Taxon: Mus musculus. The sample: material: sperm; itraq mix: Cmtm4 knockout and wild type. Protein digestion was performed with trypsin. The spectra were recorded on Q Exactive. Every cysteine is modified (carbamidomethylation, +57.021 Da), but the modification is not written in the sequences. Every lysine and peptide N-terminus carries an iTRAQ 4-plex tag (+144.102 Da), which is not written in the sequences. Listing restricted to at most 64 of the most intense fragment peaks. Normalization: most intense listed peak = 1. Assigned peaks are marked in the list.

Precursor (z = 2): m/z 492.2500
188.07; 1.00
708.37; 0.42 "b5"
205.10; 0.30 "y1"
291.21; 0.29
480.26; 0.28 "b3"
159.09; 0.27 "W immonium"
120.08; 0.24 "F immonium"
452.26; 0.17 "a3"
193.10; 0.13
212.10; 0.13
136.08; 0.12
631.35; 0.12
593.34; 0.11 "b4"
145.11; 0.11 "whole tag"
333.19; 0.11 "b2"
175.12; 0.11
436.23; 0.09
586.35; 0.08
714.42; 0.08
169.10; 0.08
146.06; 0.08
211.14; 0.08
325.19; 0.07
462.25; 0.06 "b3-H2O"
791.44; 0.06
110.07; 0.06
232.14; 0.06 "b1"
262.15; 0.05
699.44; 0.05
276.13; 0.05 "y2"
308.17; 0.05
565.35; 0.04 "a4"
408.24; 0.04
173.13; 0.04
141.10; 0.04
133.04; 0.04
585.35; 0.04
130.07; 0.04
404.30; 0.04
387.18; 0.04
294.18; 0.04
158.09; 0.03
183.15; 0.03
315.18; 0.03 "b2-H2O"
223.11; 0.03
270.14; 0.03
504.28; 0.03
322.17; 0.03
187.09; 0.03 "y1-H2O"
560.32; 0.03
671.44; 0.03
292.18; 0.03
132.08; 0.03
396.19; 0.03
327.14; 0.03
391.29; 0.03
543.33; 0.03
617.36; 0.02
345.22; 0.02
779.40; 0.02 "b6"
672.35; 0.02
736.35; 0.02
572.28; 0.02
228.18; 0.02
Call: STFLDAW
Match confidence: firm, 99%
Mods: only the fixed ones; Molecular formula: C44[13C]3H66N9[15N]O13; Monoisotopic mass: 982.4882 Da; Precursor error: -2.8 ppm; Matched intensity: 39%; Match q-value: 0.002; Specificity: one end was not made by the enzyme; Order taken from the database: none